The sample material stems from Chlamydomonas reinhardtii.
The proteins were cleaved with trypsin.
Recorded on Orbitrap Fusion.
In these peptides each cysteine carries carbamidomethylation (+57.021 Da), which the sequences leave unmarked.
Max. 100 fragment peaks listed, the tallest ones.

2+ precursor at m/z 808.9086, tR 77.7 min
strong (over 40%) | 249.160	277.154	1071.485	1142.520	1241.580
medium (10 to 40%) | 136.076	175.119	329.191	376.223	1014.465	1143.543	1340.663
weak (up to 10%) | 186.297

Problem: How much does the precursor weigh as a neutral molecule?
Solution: Evaluating 2 × (m/z − 1.00728) gives 1615.803 Da.

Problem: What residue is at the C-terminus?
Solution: Arginine (R).

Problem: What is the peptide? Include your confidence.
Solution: YLVVAGGSYYSQPGR
Match probability: 0.99

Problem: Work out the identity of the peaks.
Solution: imm Y at 136.08; y1 at 175.12; a2 at 249.16; b2 at 277.15; y3 at 329.19; b3 at 376.22; y9 at 1014.47; y10 at 1071.49; y11 at 1142.52; y12 at 1241.58; y13 at 1340.66

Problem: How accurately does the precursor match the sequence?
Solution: The calculated m/z is 808.9070, so the error is +2.0 ppm.